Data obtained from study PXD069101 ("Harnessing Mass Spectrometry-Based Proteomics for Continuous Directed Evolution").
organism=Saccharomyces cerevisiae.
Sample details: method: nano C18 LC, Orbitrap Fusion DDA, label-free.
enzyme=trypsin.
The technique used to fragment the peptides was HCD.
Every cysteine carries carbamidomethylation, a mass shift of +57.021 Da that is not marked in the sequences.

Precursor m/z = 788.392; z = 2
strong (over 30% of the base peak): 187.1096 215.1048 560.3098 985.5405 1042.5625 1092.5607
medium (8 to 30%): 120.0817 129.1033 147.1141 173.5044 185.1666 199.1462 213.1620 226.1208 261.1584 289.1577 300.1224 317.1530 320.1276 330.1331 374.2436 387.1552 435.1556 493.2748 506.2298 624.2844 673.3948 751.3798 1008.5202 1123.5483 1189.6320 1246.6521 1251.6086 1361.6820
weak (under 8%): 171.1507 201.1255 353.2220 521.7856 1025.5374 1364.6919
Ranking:
1. DVDGFGPTNIGELNK | 99%
PTMs: none; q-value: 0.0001; Taxon: Saccharomyces cerevisiae; Order taken from the database: D1-V2, P7-N9, G11-E12
What each peak is: imm. F = 120.0817; y1-H2O = 129.1033; y1 = 147.1141; a2 = 187.1096; b2 = 215.1048; y2 = 261.1584; int(DGF) = 320.1276; b3 = 330.1331; y3 = 374.2436; b4 = 387.1552; y9^2 = 493.2748; y10^2 = 521.7856; y5 = 560.3098; y6 = 673.3948; y9 = 985.5405; y10-NH3 = 1025.5374; y10 = 1042.5625; y11 = 1189.6320; y12 = 1246.6521; y13 = 1361.6820
Likely interfering peptide: VLIQDSGLELNYGR (2+), giving b2 = 213.1620; y6 = 751.3798; y9 = 1008.5202; y10 = 1123.5483; y11 = 1251.6086; y12 = 1364.6919